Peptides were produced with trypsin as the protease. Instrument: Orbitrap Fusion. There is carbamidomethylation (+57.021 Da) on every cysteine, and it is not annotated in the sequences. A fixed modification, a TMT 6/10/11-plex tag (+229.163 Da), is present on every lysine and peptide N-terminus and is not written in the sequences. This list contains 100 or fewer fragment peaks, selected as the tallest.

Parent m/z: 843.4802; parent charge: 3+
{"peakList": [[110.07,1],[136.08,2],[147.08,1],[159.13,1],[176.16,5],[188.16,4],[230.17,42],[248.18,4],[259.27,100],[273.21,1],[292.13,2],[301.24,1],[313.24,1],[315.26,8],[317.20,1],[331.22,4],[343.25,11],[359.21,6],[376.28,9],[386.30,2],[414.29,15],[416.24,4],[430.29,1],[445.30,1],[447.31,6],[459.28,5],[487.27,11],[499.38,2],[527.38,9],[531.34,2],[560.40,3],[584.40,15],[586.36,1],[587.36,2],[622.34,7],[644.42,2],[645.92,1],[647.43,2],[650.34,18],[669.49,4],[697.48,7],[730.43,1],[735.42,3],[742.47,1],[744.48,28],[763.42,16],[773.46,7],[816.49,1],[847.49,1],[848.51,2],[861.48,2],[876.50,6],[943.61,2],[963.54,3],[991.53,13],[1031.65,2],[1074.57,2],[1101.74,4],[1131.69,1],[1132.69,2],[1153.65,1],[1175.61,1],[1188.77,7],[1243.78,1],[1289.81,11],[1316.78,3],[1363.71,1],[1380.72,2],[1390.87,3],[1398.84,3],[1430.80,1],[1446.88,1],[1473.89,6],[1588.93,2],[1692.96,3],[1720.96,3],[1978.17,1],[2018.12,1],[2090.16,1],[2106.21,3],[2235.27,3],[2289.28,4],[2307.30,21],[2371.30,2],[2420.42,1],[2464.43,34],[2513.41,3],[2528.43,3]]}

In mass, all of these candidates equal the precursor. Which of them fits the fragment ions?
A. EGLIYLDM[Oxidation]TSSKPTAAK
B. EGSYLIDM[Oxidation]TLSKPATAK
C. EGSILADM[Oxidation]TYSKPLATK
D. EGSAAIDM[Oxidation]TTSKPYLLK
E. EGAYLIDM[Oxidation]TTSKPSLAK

The peptide is EGAYLIDM[Oxidation]TTSKPSLAK (E). Per candidate, the matched b and y ions number 4 for A, 4 for B, 3 for C, 3 for D and 16 for E.

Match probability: 99%
Ions assigned: [(376.28, "y1"), (447.31, "y2"), (560.40, "y3"), (647.43, "y4"), (744.48, "y5"), (1101.74, "y6"), (1188.77, "y7"), (1289.81, "y8"), (1390.87, "y9"), (359.21, "b1"), (416.24, "b2"), (487.27, "b3"), (650.34, "b4"), (763.42, "b5"), (876.50, "b6"), (991.53, "b7"), (430.29, "y2-17"), (1588.93, "y11-64"), (1978.17, "y14-64"), (2106.21, "y16-64"), (1074.57, "b8-64"), (1175.61, "b9-64"), (1720.96, "b12-64"), (2018.12, "b15-64"), (331.22, "a1"), (459.28, "a3"), (622.34, "a4"), (735.42, "a5"), (848.51, "a6"), (963.54, "a7"), (2528.43, "p"), (292.13, "internal GAY"), (136.08, "imm Y"), (230.17, "intact tag")]